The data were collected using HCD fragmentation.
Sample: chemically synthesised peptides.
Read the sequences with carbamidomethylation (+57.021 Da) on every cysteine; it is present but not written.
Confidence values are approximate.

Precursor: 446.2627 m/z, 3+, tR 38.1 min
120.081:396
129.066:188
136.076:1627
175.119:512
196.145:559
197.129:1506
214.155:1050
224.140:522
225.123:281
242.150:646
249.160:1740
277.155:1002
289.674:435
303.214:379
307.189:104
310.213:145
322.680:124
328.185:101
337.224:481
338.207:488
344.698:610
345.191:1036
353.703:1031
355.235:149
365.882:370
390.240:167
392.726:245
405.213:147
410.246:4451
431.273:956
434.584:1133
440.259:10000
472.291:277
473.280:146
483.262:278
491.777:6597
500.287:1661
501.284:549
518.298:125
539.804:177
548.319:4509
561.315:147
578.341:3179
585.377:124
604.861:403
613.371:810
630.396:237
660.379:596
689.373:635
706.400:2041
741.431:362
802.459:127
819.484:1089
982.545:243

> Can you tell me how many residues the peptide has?
Residues: 10.

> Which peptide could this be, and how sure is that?
- QLLYLQFQKR	secure, 99%

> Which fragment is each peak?
precursor-H2O+++ = 440.26, y7++ = 491.78, y8++ = 548.32, y6++ = 410.25, y4 = 578.34, y5 = 706.40, internal-LY-CO = 249.16, b4-H2O = 500.29, imm Y = 136.08, y6 = 819.48, a2 = 214.16, y5-NH3++ = 345.19, y5++ = 353.70, internal-LY = 277.16, y3 = 431.27, b5-H2O = 613.37, b2 = 242.15, y5-NH3 = 689.37, b2-H2O = 224.14, y1 = 175.12, b3-NH3 = 338.21, b3-H2O = 337.22, y4++ = 289.67, y9++ = 604.86, imm F = 120.08, y2 = 303.21, y8+++ = 365.88, b6-H2O = 741.43, b2-NH3 = 225.12, y7-NH3++ = 483.26, y7 = 982.55, y8-NH3++ = 539.80, internal-LLY = 390.24, b3 = 355.24, internal-YLQ = 405.21, y4-NH3 = 561.32, y6-NH3 = 802.46, b4 = 518.30, y7+++ = 328.19